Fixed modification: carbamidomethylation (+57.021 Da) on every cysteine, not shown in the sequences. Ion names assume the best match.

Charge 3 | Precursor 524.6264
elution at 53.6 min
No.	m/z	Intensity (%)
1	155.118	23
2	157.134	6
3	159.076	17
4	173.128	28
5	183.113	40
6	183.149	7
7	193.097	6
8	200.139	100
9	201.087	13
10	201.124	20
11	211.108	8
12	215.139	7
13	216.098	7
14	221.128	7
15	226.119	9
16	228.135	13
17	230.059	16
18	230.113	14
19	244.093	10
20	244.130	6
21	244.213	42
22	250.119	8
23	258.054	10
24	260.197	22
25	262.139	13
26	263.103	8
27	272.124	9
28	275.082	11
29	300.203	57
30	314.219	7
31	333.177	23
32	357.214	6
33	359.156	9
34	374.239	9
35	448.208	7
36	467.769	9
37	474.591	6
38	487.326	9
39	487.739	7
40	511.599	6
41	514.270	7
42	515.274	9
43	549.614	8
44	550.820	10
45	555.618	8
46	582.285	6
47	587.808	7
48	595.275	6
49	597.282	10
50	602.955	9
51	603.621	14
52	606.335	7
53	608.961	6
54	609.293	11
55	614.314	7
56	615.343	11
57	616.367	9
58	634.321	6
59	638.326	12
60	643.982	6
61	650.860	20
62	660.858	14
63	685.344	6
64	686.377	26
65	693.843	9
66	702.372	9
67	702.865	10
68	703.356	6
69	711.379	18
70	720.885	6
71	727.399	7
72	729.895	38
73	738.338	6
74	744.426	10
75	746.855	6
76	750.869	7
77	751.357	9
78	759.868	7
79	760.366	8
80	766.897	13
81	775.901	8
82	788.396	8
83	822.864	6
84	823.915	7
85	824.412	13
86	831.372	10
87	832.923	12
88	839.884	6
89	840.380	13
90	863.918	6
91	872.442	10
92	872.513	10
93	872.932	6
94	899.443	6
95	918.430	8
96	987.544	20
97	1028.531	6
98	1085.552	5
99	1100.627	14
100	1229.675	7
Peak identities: y2 +LK = 260.20; y3 +N = 374.24; y4 +L = 487.33; y5 +E = 616.37; y6 +Q = 744.43; y7 +K = 872.51; y8 +D = 987.54; y9 +L = 1100.63; y9(2+) = 550.82; y10 +E = 1229.68; y10(2+) = 615.34; y11(2+) +A = 650.86; y12(2+) +A = 686.38; y13(2+) +S = 729.90; b2 +LS = 201.12; b10 = 1085.55; y3-NH3 = 357.21; y6-NH3 = 727.40; y10-H2O(2+) = 606.34; y13-H2O(2+) = 720.89; b2-H2O = 183.11; a2 = 173.13; SAA internal = 230.11; AAE internal = 272.12; SAAE internal = 359.16
Peptide: LSAAELDKQELNLK
Posterior probability: 0.99
Not ruled out: none in contention
Modifications: none
Matched intensity: 30%
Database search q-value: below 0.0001
Source protein: Myosin heavy chain (EHI_110180, C4LU72)
Protein's organism: Entamoeba histolytica
Order taken from the database: L13-K14

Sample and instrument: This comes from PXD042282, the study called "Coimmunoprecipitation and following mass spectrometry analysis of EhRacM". Sample origin: Entamoeba histolytica HM-1:IMSS. Conditions of this sample: strain: HM-1:IMSS; material: trophozoites; genotype: empty vector (pEhEx-HA mock); treatment: DSP crosslinking; medium: BIS medium; extract: anti-HA co-immunoprecipitation eluate. Digested with trypsin. Spectrometer: Orbitrap Fusion Lumos.